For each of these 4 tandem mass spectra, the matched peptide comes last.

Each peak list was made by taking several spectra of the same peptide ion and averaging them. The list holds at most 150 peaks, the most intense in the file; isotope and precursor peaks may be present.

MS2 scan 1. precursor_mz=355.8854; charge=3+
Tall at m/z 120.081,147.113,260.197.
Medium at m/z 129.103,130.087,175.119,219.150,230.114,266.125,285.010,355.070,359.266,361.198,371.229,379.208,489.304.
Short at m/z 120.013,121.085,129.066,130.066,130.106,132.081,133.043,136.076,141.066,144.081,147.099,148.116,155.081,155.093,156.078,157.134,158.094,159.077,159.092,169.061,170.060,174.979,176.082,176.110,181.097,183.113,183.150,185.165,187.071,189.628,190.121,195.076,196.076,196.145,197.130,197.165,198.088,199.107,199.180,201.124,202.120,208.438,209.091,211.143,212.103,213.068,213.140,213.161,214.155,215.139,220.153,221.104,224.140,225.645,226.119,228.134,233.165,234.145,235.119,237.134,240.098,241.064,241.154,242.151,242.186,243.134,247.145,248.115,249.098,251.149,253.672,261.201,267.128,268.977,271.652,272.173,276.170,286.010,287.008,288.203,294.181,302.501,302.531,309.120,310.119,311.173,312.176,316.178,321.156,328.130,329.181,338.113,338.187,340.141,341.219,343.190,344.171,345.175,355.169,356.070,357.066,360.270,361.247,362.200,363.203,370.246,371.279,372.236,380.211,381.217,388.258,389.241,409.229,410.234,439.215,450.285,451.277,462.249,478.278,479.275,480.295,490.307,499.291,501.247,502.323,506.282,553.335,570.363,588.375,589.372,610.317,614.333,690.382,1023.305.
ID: HQLVVTQLK
Estimated probability: 99%
Competing matches: none in contention
Elemental formula: C48H84N14O13; Intensity explained: 42%; Order taken from the database: H1-Q2
What each peak is:
y1+ 147.11
y2+ 260.20
y3+ 388.26
y4+ 489.30
y5+ 588.38
b2+ 266.13
b3+ 379.21
b4+ 478.28
y1-H2O+ 129.10
y1-NH3+ 130.09
y2-H2O+ 242.19
y3-H2O+ 370.25
y3-NH3+ 371.23
y5-H2O+ 570.36
b2-H2O+ 248.12
b2-NH3+ 249.10
b3-H2O+ 361.20
a4+ 450.29
int VTQ-H2O 311.17
int VTQ 329.18
int QLV 341.22
y1-H2O+ isotope 130.11
y1+ isotope 148.12
y2+ isotope 261.20
b2+ isotope 267.13
int VTQ-H2O isotope 312.18
b3-H2O+ isotope 362.20
b3-H2O+ 2nd isotope 363.20
y3-NH3+ isotope 372.24
b3+ isotope 380.21
b3+ 2nd isotope 381.22
b4+ isotope 479.28
y4+ isotope 490.31
y5+ isotope 589.37

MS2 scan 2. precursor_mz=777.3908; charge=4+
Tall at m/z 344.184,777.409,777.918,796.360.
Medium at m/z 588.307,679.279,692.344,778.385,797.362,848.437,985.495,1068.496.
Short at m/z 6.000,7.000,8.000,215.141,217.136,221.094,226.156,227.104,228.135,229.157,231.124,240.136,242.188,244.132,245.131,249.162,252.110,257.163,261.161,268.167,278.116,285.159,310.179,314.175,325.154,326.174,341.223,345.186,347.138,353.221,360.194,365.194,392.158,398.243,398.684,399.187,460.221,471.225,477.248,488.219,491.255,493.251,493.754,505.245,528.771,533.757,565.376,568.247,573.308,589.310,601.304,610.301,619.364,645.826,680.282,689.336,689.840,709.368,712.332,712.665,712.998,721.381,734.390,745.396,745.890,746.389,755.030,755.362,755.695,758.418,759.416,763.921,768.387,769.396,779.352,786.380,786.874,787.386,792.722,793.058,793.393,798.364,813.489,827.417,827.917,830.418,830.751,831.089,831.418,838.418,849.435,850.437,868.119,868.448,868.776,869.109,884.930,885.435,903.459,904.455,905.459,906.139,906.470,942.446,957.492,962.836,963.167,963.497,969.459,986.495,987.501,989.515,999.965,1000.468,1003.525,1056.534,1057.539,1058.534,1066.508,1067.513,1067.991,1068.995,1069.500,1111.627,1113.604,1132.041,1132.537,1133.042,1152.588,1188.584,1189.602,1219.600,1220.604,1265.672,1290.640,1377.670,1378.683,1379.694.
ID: GYGNLIIIKHNDDYLSAYAHNDTMLVR
Estimated probability: 99%
Competing matches: none in contention
Elemental formula: C138H212N38O42S; Intensity explained: 36%; Order taken from the database: G1-Y2, H10-N11, Y14-L15, T23-R27
What each peak is:
y5+ 619.36
y6+ 734.39
y7+ 848.44
y8+ 985.50
y8++ 493.25
y9+ 1056.53
y9++ 528.77
y10+ 1219.60
y10++ 610.30
y11+ 1290.64
y11++ 645.83
y12+ 1377.67
y12++ 689.34
y14++ 827.42
y15++ 884.93
y16++ 942.45
y18++ 1067.99
y18+++ 712.33
y19++ 1132.04
y19+++ 755.03
y20++ 1188.58
y20+++ 792.72
y21+++ 830.42
y22+++ 868.12
y25+++ 962.84
b2+ 221.09
b3+ 278.12
b4+ 392.16
b5+ 505.25
y2-NH3+ 257.16
b5-NH3+ 488.22
b6-NH3+ 601.30
a5+ 477.25
int GNL 285.16
int NLI 341.22
int GNLI 398.24
y8++ isotope 493.75
y12++ isotope 689.84
y18+++ isotope 712.67
y18+++ 2nd isotope 713.00
y19+++ isotope 755.36
y19+++ 2nd isotope 755.70
y20+++ isotope 793.06
y20+++ 2nd isotope 793.39
y14++ isotope 827.92
y21+++ isotope 830.75
y21+++ 2nd isotope 831.09
y21+++ 3rd isotope 831.42
y7+ isotope 849.44
y7+ 2nd isotope 850.44
y22+++ isotope 868.45
y22+++ 2nd isotope 868.78
y22+++ 3rd isotope 869.11
y15++ isotope 885.44
y25+++ isotope 963.17
y25+++ 2nd isotope 963.50
y8+ isotope 986.50
y8+ 2nd isotope 987.50
y9+ isotope 1057.54
y9+ 2nd isotope 1058.53
y18++ isotope 1068.50
y18++ 2nd isotope 1069.00
y18++ 3rd isotope 1069.50
y19++ isotope 1132.54
y19++ 2nd isotope 1133.04
y10+ isotope 1220.60
y12+ isotope 1378.68
y12+ 2nd isotope 1379.69

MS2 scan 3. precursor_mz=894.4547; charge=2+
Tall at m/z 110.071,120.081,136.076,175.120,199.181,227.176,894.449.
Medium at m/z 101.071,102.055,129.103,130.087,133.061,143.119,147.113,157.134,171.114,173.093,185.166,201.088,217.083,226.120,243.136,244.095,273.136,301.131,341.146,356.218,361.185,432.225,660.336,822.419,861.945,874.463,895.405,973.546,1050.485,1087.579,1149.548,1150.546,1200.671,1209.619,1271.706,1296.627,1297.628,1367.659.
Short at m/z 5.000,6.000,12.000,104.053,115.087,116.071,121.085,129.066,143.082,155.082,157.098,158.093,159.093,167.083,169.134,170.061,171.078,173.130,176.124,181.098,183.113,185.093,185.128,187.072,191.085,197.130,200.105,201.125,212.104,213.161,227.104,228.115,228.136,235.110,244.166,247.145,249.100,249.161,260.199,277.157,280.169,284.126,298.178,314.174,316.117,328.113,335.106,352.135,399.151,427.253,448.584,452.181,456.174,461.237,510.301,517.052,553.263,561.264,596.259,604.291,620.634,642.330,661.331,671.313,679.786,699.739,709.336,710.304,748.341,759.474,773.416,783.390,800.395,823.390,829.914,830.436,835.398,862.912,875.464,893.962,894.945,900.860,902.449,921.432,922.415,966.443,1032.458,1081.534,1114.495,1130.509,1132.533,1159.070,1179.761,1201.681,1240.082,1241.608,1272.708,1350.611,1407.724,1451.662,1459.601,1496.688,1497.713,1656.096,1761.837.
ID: GLTN[Deamidated]EALN[Deamidated]VTLVEAGER
Estimated probability: 99%
Competing matches: none in contention
Elemental formula: C75H126N20O30; Intensity explained: 18%; Order taken from the database: G1-L2, T3-N8, G15-E16
What each peak is:
y1+ 175.12
y3+ 361.19
y4+ 432.23
y5+ 561.26
y6+ 660.34
y7+ 773.42
y8+ 874.46
y9+ 973.55
b2+ 171.11
y1-NH3+ 158.09
y6-H2O+ 642.33
y15-H2O++ 800.40
b12-H2O+ 1209.62
a2+ 143.12
a3+ 244.17
p++ 894.45
Imm-E 102.06
y1+ isotope 176.12
y6+ isotope 661.33
y8+ isotope 875.46
p++ isotope 894.95

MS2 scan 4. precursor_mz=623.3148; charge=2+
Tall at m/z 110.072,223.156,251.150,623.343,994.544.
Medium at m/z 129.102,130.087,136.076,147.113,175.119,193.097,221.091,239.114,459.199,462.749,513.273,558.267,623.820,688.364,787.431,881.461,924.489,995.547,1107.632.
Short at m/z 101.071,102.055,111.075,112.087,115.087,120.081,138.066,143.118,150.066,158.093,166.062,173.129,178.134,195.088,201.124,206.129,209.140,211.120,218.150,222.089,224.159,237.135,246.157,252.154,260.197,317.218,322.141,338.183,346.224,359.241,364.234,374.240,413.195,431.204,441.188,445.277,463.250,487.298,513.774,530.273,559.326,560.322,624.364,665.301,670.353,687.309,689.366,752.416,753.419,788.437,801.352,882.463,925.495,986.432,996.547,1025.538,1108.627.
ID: GYTHVENAGGLK
Estimated probability: 99%
Competing matches: none in contention
Elemental formula: C54H84N16O18; Intensity explained: 57%; Order taken from the database: G1-Y2
What each peak is:
y1+ 147.11
y2+ 260.20
y3+ 317.22
y4+ 374.24
y5+ 445.28
y6+ 559.33
y7+ 688.36
y8+ 787.43
y9+ 924.49
y9++ 462.75
y10+ 1025.54
y10++ 513.27
b2+ 221.09
b3+ 322.14
b4+ 459.20
b5+ 558.27
b6+ 687.31
b7+ 801.35
b10+ 986.43
y1-H2O+ 129.10
y1-NH3+ 130.09
y7-H2O+ 670.35
b4-H2O+ 441.19
a2+ 193.10
a4+ 431.20
a5+ 530.27
int HV-CO 209.14
int TH-CO 211.12
int HV 237.14
int TH 239.11
int THV 338.18
Imm-E 102.06
Imm-H 110.07
Imm-Y 136.08
Imm-H isotope 111.08
y9++ isotope 463.25
y10++ isotope 513.77
y6+ isotope 560.32
y7+ isotope 689.37
y8+ isotope 788.44
y9+ isotope 925.50

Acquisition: The sample was obtained from Escherichia coli. Fragmentation technique: HCD.